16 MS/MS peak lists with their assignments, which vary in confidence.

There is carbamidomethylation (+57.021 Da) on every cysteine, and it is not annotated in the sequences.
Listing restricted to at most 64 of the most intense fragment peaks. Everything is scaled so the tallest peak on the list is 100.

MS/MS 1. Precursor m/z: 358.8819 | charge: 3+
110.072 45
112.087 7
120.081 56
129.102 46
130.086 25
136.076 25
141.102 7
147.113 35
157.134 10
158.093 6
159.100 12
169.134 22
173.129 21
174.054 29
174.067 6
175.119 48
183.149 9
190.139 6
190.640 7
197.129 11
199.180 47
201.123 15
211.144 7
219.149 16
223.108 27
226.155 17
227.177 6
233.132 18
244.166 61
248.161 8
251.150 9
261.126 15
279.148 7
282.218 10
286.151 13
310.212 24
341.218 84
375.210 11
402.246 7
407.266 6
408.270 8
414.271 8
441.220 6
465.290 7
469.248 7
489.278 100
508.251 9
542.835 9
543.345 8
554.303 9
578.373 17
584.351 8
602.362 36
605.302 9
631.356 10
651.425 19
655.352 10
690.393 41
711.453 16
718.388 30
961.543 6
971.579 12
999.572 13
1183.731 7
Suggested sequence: LSYTRPIPK
Probability: 95%
Observed mass: 1073.624 Da
Labelled peaks: 112.087 is R-NH3 immonium; 129.102 is y1-H2O; 130.086 is y1-NH3; 136.076 is Y immonium; 147.113 is y1; 173.129 is a2; 201.123 is b2; 226.155 is y2-H2O; 244.166 is y2; 690.393 is a6; 711.453 is y6; 718.388 is b6; 961.543 is y8

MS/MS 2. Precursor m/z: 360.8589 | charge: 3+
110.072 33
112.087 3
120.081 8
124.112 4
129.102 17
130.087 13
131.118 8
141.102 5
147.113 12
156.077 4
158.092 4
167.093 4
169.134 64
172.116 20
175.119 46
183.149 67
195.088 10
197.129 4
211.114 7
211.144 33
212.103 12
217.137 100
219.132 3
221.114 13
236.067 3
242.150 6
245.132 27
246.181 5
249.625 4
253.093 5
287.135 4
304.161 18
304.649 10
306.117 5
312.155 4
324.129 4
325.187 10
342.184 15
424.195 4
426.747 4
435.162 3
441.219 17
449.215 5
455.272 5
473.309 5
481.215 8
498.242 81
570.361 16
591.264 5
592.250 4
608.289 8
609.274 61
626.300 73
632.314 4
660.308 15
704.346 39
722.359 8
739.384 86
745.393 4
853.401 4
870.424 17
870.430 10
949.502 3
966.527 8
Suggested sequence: no reliable match
Observed mass: 1079.555 Da

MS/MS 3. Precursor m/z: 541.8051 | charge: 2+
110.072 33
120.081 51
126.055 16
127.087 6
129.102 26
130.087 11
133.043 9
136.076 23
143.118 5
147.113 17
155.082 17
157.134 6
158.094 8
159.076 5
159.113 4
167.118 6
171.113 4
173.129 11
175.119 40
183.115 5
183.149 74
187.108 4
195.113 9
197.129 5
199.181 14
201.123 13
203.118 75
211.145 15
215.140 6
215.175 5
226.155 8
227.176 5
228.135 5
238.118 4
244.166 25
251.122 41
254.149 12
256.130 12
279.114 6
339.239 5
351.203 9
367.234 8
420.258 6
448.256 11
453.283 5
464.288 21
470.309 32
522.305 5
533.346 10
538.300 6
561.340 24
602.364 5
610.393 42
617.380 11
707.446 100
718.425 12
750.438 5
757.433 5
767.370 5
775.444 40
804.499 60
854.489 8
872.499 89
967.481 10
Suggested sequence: FMPPPGVLPK
Probability: 80%
Next best: something unlisted (20%)
Observed mass: 1081.596 Da
Labelled peaks: 120.081 is F immonium; 129.102 is y1-H2O; 130.087 is y1-NH3; 147.113 is y1; 226.155 is y2-H2O; 244.166 is y2; 251.122 is a2; 254.149 is internal-PGV; 279.114 is b2; 339.239 is y3-H2O; 351.203 is internal-PPGV; 367.234 is internal-PGVL; 448.256 is internal-PPPGV; 464.288 is internal-PPGVL; 561.340 is internal-PPPGVL; 610.393 is y6; 707.446 is y7; 804.499 is y8

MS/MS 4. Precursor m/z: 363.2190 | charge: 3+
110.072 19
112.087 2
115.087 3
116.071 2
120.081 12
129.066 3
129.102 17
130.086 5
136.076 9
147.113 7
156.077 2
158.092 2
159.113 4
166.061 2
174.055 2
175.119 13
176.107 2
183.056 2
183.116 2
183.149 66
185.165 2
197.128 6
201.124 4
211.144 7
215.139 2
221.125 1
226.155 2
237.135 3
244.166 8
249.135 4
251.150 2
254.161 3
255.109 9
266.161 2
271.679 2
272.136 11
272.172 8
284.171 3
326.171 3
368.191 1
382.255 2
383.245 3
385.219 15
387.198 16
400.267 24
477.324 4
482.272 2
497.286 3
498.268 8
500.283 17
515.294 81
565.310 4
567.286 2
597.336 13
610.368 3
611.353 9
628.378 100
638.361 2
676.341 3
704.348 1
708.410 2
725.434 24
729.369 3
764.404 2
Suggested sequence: unknown
Observed mass: 1086.635 Da

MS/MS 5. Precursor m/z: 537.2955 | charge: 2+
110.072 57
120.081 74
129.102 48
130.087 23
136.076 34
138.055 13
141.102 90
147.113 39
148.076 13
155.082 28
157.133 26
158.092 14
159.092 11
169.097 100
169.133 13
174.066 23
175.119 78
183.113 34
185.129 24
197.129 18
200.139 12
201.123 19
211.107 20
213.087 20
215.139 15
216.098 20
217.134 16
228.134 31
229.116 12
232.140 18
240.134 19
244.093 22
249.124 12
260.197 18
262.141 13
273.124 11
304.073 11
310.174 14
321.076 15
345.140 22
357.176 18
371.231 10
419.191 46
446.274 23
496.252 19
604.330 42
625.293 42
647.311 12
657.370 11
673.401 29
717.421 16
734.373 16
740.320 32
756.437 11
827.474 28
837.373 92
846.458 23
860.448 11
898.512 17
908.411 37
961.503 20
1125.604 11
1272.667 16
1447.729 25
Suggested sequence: LNEITNELK
Probability: 85%
Next best: something unlisted (15%)
Observed mass: 1072.576 Da
Labelled peaks: 129.102 is y1-H2O; 130.087 is y1-NH3; 147.113 is y1; 200.139 is a2; 211.107 is b2-NH3; 228.134 is b2; 260.197 is y2; 357.176 is b3; 371.231 is y3-H2O; 604.330 is y5; 717.421 is y6; 846.458 is y7

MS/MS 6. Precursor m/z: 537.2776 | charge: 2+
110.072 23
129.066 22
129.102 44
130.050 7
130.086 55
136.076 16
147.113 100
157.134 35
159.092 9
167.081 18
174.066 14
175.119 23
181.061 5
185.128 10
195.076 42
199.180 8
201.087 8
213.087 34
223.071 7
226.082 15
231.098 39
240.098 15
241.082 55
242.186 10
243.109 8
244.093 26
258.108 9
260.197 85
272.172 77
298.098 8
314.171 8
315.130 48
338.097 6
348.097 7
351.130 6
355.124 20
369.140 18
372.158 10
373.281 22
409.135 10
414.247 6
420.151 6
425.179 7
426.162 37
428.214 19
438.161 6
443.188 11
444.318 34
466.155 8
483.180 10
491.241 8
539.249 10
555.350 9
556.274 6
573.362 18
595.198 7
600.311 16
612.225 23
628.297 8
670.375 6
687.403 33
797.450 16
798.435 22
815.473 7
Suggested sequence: EEQNEAIIK
Probability: 99%
Observed mass: 1072.541 Da
Labelled peaks: 129.102 is y1-H2O; 130.086 is y1-NH3; 147.113 is y1; 157.134 is internal-AI-CO; 185.128 is internal-AI; 201.087 is internal-EA; 226.082 is internal-NE-H2O; 231.098 is a2; 240.098 is internal-EQ-H2O; 241.082 is b2-H2O; 242.186 is y2-H2O; 243.109 is internal-QN; 244.093 is internal-NE; 258.108 is internal-EQ; 260.197 is y2; 314.171 is internal-EAI; 315.130 is internal-NEA; 369.140 is b3-H2O; 373.281 is y3; 428.214 is internal-NEAI; 443.188 is internal-QNEA; 444.318 is y4; 483.180 is b4-H2O; 555.350 is y5-H2O; 573.362 is y5; 612.225 is b5-H2O; 670.375 is y6-NH3; 687.403 is y6; 797.450 is y7-H2O; 798.435 is y7-NH3

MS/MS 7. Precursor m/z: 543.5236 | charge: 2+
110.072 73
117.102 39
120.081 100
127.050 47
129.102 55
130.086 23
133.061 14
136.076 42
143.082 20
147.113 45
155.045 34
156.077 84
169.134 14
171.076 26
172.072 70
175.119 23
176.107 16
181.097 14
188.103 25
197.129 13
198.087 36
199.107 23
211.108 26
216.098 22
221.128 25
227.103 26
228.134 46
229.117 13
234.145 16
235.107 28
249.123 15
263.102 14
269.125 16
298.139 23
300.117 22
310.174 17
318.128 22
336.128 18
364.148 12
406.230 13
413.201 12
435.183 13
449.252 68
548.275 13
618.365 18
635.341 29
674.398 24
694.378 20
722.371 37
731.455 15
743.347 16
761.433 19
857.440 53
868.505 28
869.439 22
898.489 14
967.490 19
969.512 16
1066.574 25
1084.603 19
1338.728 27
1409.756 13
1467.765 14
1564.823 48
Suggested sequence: no peptide assigned
Observed mass: 1085.033 Da

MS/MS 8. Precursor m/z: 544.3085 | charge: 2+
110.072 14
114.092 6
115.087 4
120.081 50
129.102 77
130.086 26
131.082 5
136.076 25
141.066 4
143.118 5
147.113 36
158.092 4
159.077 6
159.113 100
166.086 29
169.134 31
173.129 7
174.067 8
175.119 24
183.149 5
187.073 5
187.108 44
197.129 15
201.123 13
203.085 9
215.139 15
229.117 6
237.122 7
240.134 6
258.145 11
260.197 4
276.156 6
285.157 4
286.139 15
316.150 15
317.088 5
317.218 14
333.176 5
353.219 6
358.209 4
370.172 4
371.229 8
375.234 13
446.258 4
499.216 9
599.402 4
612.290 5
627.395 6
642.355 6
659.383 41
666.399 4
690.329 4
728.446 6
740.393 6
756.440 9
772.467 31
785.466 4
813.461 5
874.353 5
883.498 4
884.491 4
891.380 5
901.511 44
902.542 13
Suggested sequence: SVEINGITVR
Probability: 90%
Observed mass: 1086.602 Da
Labelled peaks: 158.092 is y1-NH3; 159.113 is a2; 175.119 is y1; 187.108 is b2; 285.157 is internal-ING; 316.150 is b3; 358.209 is y3-NH3; 371.229 is internal-GITV; 375.234 is y3; 642.355 is y6-NH3; 659.383 is y6; 772.467 is y7; 883.498 is y8-H2O; 884.491 is y8-NH3; 901.511 is y8

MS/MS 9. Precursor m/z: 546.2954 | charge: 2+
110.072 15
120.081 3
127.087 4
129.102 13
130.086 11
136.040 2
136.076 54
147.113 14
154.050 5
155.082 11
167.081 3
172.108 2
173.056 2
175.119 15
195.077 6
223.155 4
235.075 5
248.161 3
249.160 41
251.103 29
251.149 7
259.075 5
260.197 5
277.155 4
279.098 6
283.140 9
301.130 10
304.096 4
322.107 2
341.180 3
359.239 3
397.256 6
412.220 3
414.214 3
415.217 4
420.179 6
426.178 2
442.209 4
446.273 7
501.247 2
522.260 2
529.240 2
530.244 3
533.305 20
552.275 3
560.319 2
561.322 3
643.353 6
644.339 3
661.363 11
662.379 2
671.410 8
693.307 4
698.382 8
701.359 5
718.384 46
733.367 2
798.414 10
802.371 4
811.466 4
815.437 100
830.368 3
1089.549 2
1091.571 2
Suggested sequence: YIPGQSSALR
Probability: 99%
Observed mass: 1090.576 Da
Labelled peaks: 127.087 is internal-PG-CO; 136.076 is Y immonium; 155.082 is internal-PG; 175.119 is y1; 249.160 is a2; 277.155 is b2; 283.140 is internal-PGQ; 359.239 is y3; 446.273 is y4; 533.305 is y5; 643.353 is y6-H2O; 644.339 is y6-NH3; 661.363 is y6; 701.359 is y7-NH3; 718.384 is y7; 798.414 is y8-NH3; 815.437 is y8

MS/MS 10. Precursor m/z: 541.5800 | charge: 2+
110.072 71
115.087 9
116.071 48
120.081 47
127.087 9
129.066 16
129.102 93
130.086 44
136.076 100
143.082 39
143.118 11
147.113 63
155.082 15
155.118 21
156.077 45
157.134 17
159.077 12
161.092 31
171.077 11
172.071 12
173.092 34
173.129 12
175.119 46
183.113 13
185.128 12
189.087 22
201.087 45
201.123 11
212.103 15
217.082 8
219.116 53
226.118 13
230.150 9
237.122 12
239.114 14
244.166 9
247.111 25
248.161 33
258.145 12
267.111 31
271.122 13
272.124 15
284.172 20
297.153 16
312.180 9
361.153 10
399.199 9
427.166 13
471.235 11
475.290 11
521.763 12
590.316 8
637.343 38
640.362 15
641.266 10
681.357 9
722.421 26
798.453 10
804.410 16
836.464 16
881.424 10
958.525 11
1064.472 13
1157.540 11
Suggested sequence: none found
Observed mass: 1081.145 Da

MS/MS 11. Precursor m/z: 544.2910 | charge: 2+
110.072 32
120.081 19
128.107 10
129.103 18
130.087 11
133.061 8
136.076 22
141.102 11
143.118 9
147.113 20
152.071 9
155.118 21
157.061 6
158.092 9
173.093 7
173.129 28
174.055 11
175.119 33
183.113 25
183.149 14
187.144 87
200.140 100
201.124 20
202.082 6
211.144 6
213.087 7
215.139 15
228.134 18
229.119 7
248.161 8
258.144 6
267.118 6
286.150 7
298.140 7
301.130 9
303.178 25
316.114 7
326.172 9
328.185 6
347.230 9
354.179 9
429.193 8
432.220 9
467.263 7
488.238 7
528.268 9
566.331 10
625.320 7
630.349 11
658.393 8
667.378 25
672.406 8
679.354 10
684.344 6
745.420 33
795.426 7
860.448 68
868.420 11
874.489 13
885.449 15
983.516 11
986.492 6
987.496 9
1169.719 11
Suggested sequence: NIDSLIEQR
Probability: 95%
Observed mass: 1086.567 Da
Labelled peaks: 158.092 is y1-NH3; 175.119 is y1; 200.140 is a2; 228.134 is b2; 286.150 is y2-NH3; 303.178 is y2; 432.220 is y3; 658.393 is y5; 745.420 is y6; 860.448 is y7

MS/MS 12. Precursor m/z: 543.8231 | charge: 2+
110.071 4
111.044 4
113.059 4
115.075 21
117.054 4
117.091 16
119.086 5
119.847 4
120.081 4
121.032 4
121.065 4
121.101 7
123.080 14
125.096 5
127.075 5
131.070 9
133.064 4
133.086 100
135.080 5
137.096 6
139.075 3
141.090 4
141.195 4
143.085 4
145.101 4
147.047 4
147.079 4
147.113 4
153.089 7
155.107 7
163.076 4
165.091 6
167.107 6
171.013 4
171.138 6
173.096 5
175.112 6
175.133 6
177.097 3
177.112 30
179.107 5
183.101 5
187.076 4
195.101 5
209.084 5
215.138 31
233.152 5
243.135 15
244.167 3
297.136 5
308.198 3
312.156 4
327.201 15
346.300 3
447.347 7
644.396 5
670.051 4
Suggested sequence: unassigned
Observed mass: 1085.632 Da

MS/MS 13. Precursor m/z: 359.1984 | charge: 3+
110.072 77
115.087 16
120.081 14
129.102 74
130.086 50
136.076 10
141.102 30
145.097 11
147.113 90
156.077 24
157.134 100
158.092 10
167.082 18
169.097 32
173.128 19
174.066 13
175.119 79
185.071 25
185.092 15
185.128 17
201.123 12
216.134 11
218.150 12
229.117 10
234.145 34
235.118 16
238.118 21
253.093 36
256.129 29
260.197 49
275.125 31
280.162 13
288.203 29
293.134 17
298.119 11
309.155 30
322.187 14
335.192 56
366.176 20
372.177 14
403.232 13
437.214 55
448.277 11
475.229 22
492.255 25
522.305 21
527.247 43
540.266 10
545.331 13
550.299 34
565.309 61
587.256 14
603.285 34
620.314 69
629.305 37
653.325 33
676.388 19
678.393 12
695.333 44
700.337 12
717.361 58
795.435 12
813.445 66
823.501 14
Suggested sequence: unidentified
Observed mass: 1074.573 Da

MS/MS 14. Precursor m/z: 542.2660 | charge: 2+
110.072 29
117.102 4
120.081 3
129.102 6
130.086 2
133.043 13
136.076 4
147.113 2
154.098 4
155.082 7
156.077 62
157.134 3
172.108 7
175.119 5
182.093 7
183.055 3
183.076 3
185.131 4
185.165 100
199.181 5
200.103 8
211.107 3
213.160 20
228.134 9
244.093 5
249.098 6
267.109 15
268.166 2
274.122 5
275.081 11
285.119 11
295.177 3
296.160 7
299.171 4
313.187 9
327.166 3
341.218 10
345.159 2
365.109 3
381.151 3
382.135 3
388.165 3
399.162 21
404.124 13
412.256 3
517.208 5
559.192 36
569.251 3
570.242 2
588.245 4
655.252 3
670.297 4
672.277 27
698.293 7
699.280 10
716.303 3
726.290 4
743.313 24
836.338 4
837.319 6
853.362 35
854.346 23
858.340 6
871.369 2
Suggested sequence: none found
Observed mass: 1082.517 Da

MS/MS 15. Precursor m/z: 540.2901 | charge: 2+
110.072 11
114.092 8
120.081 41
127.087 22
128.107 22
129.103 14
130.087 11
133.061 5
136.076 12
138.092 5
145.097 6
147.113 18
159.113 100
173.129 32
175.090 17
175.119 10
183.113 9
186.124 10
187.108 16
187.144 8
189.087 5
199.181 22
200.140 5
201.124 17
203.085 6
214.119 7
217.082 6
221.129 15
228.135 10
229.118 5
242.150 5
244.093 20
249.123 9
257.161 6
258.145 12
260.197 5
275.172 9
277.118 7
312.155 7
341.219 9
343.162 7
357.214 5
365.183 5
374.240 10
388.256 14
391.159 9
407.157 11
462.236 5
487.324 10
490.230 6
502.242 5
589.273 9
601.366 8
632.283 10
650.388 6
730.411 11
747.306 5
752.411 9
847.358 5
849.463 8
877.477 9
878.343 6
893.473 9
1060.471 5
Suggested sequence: TTFDNLLQK
Probability: 90%
Observed mass: 1078.566 Da
Labelled peaks: 120.081 is F immonium; 129.103 is y1-H2O; 130.087 is y1-NH3; 147.113 is y1; 257.161 is y2-H2O; 258.145 is y2-NH3; 275.172 is y2; 388.256 is y3; 730.411 is y6; 877.477 is y7

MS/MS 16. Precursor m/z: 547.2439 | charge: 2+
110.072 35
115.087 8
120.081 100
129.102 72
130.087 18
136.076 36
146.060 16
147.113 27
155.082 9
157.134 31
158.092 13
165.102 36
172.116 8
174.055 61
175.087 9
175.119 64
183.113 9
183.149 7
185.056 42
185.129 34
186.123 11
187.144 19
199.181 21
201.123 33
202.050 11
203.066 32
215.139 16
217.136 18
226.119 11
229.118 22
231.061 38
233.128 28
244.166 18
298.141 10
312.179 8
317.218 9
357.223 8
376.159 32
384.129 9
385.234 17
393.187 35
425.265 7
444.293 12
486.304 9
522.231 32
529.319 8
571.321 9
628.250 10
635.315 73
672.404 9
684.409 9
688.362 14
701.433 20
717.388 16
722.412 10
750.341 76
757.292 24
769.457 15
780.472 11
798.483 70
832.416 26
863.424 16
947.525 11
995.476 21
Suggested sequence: DDIDNITCK
Probability: 75%
Next best: something unlisted (25%)
Observed mass: 1092.473 Da
Labelled peaks: 129.102 is y1-H2O; 130.087 is y1-NH3; 147.113 is y1; 203.066 is a2; 231.061 is b2; 635.315 is y5; 750.341 is y6; 863.424 is y7

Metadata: The study covers Spodoptera frugiperda and Trichoplusia ni. Conditions of this sample: strain: Sf21; material: cells; extract: tryptic peptides, high pH reversed-phase prefractionated; method: MaxQuant Andromeda peak list, HCD FTMS. Protein digestion was performed with trypsin. Peaks come from MaxQuant's processed lists, in which most multiply charged fragments are given as 1+.